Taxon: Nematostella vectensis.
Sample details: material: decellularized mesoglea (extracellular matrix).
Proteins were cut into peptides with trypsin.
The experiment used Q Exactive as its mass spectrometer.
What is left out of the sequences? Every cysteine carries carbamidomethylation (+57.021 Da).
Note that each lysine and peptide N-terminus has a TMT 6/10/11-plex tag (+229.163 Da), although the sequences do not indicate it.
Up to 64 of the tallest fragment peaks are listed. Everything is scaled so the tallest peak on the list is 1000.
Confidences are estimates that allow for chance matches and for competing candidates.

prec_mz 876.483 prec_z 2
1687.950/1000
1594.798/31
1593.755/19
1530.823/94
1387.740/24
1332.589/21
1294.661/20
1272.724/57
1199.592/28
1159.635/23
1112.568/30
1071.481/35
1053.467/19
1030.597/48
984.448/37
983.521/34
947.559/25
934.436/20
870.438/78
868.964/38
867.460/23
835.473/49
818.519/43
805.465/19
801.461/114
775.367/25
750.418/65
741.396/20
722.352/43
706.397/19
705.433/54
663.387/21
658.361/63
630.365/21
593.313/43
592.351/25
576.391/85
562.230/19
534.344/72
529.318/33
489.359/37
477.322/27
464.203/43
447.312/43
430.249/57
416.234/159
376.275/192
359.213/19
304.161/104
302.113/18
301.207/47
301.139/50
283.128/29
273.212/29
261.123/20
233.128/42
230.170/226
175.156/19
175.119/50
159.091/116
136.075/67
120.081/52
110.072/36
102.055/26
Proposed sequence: ADLEM[+15.9949]Q[+0.9840]IESLK
Confidence: confident
Matched intensity: 34%
Annotated peaks: 230.170 whole tag; 376.275 y1; 416.234 b2; 576.391 y3; 870.438 b6-CH4SO; 658.361 b4; 1272.724 y9-CH4SO; 705.433 y4; 1030.597 y7-CH4SO; 301.207 b1; 818.519 y5; 489.359 y2; 983.521 b7-CH4SO; 529.318 b3; 1112.568 b8-CH4SO; 273.212 a1; 1199.592 b9-CH4SO; 102.055 imm. E; 947.559 y6; 1159.635 y8-CH4SO; 630.365 a4; 934.436 b6; 741.396 b5-CH4SO